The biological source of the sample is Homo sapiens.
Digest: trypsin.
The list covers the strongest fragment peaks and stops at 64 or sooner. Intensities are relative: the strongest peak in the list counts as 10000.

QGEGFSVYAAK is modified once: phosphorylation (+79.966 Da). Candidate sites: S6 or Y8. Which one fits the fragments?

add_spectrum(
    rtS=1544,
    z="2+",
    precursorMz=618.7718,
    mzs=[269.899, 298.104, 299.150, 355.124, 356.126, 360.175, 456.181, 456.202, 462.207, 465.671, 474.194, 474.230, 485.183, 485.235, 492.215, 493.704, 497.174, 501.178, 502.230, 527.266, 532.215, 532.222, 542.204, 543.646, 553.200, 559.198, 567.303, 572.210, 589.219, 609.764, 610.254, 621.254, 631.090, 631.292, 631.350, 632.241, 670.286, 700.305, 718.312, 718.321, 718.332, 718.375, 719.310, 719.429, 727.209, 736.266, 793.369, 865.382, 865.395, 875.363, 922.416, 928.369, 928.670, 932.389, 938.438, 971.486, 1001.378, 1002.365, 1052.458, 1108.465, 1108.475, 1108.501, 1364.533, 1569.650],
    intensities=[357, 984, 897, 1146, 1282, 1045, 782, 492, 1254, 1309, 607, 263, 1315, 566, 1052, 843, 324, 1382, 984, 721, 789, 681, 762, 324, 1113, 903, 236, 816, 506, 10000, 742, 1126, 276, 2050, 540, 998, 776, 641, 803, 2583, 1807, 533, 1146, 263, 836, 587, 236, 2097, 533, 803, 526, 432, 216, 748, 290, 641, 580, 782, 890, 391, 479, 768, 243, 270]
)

Placement on Y8 fits y4 at 532.215 and y5 at 631.292; placement on S6 does not. It sits on Y8: QGEGFSVY[+79.9663]AAK.

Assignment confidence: 0.99
Peak identities: 532.215 is y4 | 631.292 is y5 | 718.321 is y6 | 865.382 is y7 | 922.416 is y8 | 1108.475 is y10 | 700.305 is y6-H2O | 298.104 is b3-NH3 | 355.124 is b4-NH3 | 589.219 is b6-NH3 | 1001.378 is b9-H2O | 1002.365 is b9-NH3 | 609.764 is parent-H2O++ | 610.254 is parent-NH3++ | 485.183 is int. VY[+79.9663]AA | 501.178 is int. SVY[+79.9663]A